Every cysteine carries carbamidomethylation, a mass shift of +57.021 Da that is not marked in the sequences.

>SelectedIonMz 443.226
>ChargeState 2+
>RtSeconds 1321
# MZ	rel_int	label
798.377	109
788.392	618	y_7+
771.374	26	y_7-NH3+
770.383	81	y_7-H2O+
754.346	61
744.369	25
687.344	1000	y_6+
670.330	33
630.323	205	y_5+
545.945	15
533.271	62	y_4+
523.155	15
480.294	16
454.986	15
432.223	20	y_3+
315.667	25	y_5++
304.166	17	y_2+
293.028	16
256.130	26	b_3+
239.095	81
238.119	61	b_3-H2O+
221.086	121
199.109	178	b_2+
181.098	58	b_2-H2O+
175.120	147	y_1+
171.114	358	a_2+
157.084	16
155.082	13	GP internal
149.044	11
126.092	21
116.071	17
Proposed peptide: PTGPTQER
Conf.: 99%
PTMs: none
Calculated mass: 884.4352 Da
Intensity explained: 84%
Bonds covered: 7 of 7
Measured neutral mass: 884.437 Da
Residues whose order the peaks leave open: none

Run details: Material from Homo sapiens was analysed. These are HCD spectra.